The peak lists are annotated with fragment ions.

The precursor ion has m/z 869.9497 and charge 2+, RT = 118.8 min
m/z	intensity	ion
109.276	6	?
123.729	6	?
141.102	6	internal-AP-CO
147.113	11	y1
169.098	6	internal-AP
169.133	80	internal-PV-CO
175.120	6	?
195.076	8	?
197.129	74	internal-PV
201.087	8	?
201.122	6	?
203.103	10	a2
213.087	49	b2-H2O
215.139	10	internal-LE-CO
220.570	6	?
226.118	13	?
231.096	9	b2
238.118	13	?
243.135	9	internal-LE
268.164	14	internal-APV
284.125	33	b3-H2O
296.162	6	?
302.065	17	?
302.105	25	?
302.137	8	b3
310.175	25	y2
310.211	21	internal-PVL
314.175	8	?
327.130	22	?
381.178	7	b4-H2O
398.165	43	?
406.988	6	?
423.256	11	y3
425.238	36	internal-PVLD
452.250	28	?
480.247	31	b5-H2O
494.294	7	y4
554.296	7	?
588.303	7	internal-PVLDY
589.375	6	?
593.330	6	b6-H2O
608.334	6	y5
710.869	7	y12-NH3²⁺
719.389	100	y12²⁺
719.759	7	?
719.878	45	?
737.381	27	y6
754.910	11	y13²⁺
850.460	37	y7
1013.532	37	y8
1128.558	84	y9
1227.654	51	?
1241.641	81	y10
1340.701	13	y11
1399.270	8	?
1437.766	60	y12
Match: ETAPVLDYLENALYK, very strong
PTMs: none
Molecular formula: C80H123N17O26
Precursor mass error: +1.3 ppm
Cleavages seen: 13 of 14
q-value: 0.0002
Neutral mass: 1737.885 Da
Residues the ladder does not order: E1-T2

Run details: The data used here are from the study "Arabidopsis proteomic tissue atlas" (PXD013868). Sample species: Arabidopsis thaliana. Sample conditions: strain: Columbia-0; genotype: wild type. Digest: trypsin. Instrument used: Q Exactive HF. Fragmentation used: HCD.